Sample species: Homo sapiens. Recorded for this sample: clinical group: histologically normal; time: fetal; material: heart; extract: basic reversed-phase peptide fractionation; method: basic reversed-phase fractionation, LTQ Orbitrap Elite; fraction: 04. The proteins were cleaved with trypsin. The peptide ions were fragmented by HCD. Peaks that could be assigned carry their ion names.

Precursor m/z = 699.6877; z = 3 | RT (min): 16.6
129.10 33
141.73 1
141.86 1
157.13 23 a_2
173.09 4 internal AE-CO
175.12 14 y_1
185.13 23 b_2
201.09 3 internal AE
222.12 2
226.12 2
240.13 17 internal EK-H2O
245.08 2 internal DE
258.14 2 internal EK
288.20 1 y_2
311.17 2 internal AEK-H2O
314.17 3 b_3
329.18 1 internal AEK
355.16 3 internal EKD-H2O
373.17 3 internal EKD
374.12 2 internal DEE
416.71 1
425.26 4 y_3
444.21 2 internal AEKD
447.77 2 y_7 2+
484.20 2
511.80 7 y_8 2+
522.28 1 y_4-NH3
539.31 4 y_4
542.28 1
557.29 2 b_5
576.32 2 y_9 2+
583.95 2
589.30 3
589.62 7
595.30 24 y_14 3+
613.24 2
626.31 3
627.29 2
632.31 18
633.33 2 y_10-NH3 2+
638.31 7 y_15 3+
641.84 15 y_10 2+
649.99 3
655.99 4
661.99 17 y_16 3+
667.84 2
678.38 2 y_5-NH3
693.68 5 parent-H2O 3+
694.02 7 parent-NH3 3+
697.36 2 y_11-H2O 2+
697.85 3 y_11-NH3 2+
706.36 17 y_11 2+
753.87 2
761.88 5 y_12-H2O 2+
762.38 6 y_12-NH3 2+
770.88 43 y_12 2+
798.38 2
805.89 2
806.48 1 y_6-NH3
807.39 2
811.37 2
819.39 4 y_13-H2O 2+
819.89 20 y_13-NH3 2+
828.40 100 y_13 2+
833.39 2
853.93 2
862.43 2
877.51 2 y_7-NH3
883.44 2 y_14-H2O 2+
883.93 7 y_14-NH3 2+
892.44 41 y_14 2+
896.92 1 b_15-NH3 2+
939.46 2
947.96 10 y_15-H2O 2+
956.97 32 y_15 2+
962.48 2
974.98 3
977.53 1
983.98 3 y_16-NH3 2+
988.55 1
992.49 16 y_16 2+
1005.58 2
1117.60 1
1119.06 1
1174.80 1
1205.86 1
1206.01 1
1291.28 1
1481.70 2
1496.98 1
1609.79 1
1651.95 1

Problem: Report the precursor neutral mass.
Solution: The expression (m/z − 1.00728) × 3 evaluates to 2096.041 Da.

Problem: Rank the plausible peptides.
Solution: LAEKDEEMEQAKRNHLR, 99%